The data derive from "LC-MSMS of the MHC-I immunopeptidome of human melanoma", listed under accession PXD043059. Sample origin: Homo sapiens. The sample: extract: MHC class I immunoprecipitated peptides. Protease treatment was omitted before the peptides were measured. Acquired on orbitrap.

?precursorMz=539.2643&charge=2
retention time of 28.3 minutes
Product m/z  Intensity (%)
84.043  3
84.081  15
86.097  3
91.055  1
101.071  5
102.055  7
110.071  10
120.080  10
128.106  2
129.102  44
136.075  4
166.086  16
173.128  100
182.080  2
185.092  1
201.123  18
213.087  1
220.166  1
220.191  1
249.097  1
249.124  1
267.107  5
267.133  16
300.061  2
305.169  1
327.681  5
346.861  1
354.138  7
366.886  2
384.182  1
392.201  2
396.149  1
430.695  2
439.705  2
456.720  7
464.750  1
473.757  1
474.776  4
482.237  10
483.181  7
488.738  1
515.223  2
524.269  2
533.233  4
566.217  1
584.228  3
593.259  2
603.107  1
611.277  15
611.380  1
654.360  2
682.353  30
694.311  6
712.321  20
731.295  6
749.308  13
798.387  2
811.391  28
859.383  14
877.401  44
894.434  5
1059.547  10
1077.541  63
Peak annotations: 166.086 y1+, 267.133 y2+, 533.233 y4+, 749.308 y6+, 877.401 y7+, 488.738 y8++, 201.123 b2+, 682.353 b6+, 811.391 b7+, 456.720 b8++, 249.124 y2-H2O+, 515.223 y4-H2O+, 731.295 y6-H2O+, 859.383 y7-H2O+, 430.695 y7-NH3++, 894.434 b8-H2O+, 173.128 a2+, 249.097 int EH-H2O, 267.107 int EH, 354.138 int SEH, 396.149 int EHE, 482.237 int KSEH, 483.181 int SEHE, 84.043 imm(E-H2O), 84.081 imm(K-NH3), 102.055 imm(E), 110.071 imm(H), 120.080 imm(F)
Top candidate: TVKSEHETF
Probability: 99%
Modifications: none | Chemical formula: C47H72N12O17 | Theoretical neutral mass: 1076.5138 Da | Intensity explained: 64% | Backbone bonds with an ion: 7 of 8 | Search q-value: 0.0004 | Taxon: Homo sapiens | Precursor neutral mass: 1076.514 Da